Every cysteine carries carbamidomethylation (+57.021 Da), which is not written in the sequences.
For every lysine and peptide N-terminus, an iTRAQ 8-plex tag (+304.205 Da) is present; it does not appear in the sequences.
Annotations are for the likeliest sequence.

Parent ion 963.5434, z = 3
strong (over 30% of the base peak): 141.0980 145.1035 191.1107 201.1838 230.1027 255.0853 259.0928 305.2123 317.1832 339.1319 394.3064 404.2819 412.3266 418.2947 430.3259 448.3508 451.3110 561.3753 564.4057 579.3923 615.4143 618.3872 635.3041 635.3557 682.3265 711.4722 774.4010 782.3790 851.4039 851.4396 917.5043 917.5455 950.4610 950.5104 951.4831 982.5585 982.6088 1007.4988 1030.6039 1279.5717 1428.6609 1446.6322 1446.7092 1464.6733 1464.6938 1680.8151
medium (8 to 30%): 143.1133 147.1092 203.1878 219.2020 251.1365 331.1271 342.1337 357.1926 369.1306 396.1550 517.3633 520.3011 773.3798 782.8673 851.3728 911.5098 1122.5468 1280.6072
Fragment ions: 451.3110 (y1 +K) | 564.4057 (y2 +L) | 711.4722 (y3 +F) | 520.3011 (b2 +SQ) | 851.4039 (b5 +DSE) | 950.4610 (b6 +V) | 1007.4988 (b7 +G) | 1280.6072 (b10 +DGT) | 1680.8151 (b14) | 1464.6733 (b12-H2O) | 305.2123 (cleaved tag)
Top hit: SQDSEVGDGTTTVVLLAAEFLK
Reliability: high
Molecular formula: C113[13C]14H210N30[15N]2O43
Theoretical neutral mass: 2887.5640 Da
Intensity explained: 21%
Precursor neutral mass: 2887.608 Da
Order not fixed by the main ion series: S1-Q2, D3-E5, D8-T10, T11-V14, L15-E19

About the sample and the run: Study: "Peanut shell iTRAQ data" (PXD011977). The biological source of the sample is Arachis hypogaea. Experimental condition: run type: fraction series; material: shell; extract: high-pH reversed-phase peptide fraction; itraq channels: mixed treatment conditions. Proteins were cut into peptides with trypsin. Tandem mass spectra were obtained on TripleTOF 5600.